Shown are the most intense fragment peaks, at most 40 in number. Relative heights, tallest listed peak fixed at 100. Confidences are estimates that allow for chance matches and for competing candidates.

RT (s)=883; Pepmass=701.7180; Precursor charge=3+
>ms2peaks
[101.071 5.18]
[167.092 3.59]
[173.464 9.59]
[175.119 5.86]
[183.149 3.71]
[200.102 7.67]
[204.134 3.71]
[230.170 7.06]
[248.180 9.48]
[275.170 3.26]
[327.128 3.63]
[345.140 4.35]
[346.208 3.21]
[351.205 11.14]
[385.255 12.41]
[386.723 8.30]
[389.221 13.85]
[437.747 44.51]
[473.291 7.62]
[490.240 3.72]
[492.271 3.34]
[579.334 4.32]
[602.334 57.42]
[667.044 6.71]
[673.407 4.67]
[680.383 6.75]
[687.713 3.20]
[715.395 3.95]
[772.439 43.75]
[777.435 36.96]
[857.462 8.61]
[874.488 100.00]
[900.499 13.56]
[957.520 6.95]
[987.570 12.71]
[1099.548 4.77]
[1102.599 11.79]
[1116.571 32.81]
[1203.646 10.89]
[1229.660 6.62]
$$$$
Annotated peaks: {"y1+": 175.119, "y3+": 385.255, "y4+": 579.334, "y5+": 680.383, "y6+": 777.435, "y6++": 389.221, "y7+": 874.488, "y7++": 437.747, "y8+": 987.570, "y9+": 1102.599, "y10+": 1203.646, "b3+": 473.291, "b4+": 602.334, "b6+": 772.439, "b7+": 900.499, "b9+": 1116.571, "b10+": 1229.660, "y7-NH3+": 857.462, "b9-NH3+": 1099.548, "int(AQ)": 200.102, "int(QTD-H2O)": 327.128, "int(QTD)": 345.140, "int(PPTH[+57.0215])": 490.240, "imm(Q)": 101.071, "intact tag": 230.170}
Suggested sequence: [+229.1629]-AATEVAQTDLPPTH[+57.0215]PIR, 90%
Modifications: a TMT 6/10/11-plex tag on the N-terminus and carbamidomethylation on H14 | Error: -0.1 ppm | Bonds covered: 12 of 16 | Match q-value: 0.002 | Source protein: Putative 14-3-3 protein (CTHT_0054410, G0SBQ5) | Residues: 132-148 | Species: Chaetomium thermophilum | Order not fixed by the main ion series: A1-T3, V5-A6, P15-I16

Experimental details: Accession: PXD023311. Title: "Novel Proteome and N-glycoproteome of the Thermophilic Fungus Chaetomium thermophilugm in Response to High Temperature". organism=Thermochaetoides thermophila. Recorded for this sample: strain: CGMCC 3.17990; material: mycelium; medium: CCM medium; time: 3 days growth; temperature: 30, 50 and 55 °C mixed in one TMT set; fraction: 13. The protein sample was treated with trypsin for digestion. Instrument: Q Exactive Plus; fragmentation: HCD.